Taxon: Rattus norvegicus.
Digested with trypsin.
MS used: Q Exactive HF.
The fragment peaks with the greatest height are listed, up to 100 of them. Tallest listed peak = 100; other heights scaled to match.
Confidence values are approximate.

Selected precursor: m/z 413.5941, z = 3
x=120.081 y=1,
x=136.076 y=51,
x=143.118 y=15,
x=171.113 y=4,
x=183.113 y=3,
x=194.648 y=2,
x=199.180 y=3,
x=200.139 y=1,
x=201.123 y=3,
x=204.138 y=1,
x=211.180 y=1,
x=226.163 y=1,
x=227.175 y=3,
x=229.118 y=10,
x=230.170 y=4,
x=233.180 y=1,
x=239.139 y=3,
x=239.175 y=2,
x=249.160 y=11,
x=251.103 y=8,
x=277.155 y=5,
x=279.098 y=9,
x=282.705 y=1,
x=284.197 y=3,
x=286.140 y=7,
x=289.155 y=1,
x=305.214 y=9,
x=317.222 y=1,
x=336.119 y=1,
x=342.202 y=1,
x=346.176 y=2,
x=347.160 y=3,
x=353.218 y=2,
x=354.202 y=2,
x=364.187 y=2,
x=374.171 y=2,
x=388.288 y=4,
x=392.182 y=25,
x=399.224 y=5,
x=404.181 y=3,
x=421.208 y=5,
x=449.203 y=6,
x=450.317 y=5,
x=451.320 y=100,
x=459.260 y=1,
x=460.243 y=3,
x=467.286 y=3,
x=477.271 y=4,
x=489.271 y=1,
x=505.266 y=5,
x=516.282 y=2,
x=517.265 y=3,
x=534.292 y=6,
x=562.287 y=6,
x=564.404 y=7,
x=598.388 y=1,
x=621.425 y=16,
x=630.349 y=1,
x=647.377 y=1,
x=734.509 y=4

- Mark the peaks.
  136.076: imm. Y
143.118: internal-LG-CO
171.113: internal-LG
199.180: internal-IL-CO
201.123: a2
226.163: y1++
227.175: internal-IL
229.118: b2
249.160: internal-YI-CO
251.103: internal-DY-CO
277.155: internal-YI
279.098: internal-DY
282.705: y2++
284.197: internal-ILG
305.214: cleaved tag
364.187: a3
374.171: b3-H2O
392.182: b3
451.320: y1
477.271: a4
505.266: b4
564.404: y2
621.425: y3
734.509: y4

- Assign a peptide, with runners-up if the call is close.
  LDYILGLK[TMTpro]
Confidence: secure

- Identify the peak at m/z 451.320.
  m/z 451.320 is assigned as y1, that is, the last residue (K), charge 1+.

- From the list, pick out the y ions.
  y1, y2, y3 and y4.

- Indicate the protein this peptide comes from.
  Small ribosomal subunit protein uS4 (Rps9, P29314), residues 94 to 101 (not unique: other genes encoding it, 2).